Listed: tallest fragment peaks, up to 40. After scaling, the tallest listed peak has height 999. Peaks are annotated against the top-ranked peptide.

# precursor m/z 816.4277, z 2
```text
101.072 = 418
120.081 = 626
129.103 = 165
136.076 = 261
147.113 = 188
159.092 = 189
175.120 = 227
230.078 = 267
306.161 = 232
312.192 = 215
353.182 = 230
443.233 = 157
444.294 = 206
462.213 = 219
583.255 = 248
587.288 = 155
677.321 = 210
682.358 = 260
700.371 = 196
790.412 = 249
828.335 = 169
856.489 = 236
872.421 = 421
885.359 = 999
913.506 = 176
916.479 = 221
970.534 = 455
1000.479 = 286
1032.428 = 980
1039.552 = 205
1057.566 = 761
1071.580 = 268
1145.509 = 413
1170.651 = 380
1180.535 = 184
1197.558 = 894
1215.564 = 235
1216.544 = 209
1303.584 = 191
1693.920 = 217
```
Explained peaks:
m/z 175.120: y1
m/z 444.294: y4
m/z 856.489: y8
m/z 913.506: y9
m/z 970.534: y10
m/z 1057.566: y11
m/z 1170.651: y12
m/z 462.213: b3
m/z 1039.552: y11-H2O
m/z 306.161: a2
m/z 101.072: Imm-Q
m/z 120.081: Imm-F
m/z 159.092: Imm-W
Proposed peptide: WFQLSGGPLSDGLVR
How sure: 0.99
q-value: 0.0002

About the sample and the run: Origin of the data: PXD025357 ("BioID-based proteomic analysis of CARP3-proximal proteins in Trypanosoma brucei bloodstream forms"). This one is from Trypanosoma brucei. Sample conditions: material: cells; time: bloodstream form. Digest: trypsin. Note that the instrument was Q Exactive. Peaks come from MaxQuant's processed lists, in which most multiply charged fragments are given as 1+.